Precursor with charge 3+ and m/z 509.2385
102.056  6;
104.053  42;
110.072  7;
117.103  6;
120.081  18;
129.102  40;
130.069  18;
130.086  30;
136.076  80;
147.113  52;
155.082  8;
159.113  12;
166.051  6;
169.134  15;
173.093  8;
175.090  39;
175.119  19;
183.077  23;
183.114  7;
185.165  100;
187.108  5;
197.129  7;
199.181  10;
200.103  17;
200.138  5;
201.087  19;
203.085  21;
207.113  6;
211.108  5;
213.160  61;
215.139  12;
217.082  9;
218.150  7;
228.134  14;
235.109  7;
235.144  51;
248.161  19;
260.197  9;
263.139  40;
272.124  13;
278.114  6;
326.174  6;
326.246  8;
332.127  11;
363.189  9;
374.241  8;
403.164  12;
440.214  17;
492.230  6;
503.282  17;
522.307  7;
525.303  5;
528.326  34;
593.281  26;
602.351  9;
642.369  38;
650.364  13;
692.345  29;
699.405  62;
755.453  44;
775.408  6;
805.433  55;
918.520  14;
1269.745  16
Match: MAEAYNM[Oxidation]PVENIK [very high, 99%]
Modified residues: oxidation on M7 | Theoretical neutral mass: 1524.6953 Da | Precursor error: -1.0 ppm | Source protein: Trigger factor (tig, P80698) | Position in protein: 386-398
Annotated peaks: 102.056 is E immonium, 104.053 is M immonium, 129.102 is y_1-H2O, 130.086 is y_1-NH3, 136.076 is Y immonium, 147.113 is y_1, 175.090 is a_2, 203.085 is b_2, 260.197 is y_2, 272.124 is int(AEA), 332.127 is b_3, 374.241 is y_3, 403.164 is b_4, 440.214 is int(PVEN), 503.282 is y_4, 602.351 is y_5, 699.405 is y_6

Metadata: The material is from Bacillus subtilis subsp. subtilis str. 168. The sample: strain: 168. Protease for the digest: trypsin. Which instrument? Q Exactive.